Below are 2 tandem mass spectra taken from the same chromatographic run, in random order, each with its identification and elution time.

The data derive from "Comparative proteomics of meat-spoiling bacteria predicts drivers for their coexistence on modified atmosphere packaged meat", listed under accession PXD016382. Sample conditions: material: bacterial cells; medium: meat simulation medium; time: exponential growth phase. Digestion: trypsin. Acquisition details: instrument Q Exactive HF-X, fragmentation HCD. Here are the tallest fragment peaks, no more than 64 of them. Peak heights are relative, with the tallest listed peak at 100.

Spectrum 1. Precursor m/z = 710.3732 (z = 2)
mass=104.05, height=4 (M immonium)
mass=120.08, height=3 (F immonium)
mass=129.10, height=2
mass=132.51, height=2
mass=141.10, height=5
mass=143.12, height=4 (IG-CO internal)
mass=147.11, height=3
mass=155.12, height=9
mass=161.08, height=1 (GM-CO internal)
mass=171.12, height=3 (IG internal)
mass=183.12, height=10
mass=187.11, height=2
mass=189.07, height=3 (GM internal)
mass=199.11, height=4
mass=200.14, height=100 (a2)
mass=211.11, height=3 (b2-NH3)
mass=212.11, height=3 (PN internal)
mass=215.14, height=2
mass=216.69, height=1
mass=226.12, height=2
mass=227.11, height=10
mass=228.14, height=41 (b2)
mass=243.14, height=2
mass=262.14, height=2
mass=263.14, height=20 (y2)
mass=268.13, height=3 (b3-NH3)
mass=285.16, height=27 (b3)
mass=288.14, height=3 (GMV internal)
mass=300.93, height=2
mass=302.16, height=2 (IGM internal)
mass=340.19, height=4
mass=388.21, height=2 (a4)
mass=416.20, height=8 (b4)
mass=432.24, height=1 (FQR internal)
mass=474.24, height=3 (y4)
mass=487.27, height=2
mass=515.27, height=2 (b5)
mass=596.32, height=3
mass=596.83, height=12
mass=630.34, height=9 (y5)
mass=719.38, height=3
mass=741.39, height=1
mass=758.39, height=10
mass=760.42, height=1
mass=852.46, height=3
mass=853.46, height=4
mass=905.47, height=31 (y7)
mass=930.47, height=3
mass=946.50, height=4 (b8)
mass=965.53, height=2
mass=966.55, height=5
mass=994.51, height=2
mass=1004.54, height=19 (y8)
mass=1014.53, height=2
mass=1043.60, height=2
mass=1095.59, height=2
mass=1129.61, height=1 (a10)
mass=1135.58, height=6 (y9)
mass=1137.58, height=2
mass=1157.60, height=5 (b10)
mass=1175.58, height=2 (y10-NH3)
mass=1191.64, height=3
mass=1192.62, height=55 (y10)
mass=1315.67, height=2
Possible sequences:
1. NIGMVFQRPNPF (prob. 99%)
Retention time: 55.2 min

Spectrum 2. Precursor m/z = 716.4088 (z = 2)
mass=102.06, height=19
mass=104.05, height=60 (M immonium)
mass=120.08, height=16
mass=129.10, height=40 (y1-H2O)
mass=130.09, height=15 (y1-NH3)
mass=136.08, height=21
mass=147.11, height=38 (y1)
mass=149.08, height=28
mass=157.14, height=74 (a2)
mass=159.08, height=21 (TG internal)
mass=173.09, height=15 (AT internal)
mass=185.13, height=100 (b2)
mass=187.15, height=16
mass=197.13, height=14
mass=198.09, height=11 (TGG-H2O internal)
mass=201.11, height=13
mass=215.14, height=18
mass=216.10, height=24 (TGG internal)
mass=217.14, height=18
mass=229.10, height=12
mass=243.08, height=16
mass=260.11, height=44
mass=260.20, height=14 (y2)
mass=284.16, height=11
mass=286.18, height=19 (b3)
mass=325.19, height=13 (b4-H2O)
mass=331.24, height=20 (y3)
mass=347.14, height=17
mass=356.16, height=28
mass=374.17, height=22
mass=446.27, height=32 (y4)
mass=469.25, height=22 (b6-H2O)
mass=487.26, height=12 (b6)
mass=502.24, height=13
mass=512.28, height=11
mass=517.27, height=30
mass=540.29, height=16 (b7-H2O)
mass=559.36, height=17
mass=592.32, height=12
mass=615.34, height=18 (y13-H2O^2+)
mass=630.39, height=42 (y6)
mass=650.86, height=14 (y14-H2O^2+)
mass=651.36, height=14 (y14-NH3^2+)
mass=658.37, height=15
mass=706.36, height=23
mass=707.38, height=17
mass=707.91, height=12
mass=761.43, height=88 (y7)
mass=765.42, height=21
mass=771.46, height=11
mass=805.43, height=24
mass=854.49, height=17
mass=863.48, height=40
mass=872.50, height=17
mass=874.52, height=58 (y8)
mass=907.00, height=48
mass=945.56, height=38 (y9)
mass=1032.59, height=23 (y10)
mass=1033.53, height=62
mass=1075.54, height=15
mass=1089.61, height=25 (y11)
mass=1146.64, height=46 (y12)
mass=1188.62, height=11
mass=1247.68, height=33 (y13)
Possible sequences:
1. LATGGSAIMAIDALK (prob. 99%)
Retention time: 55.1 min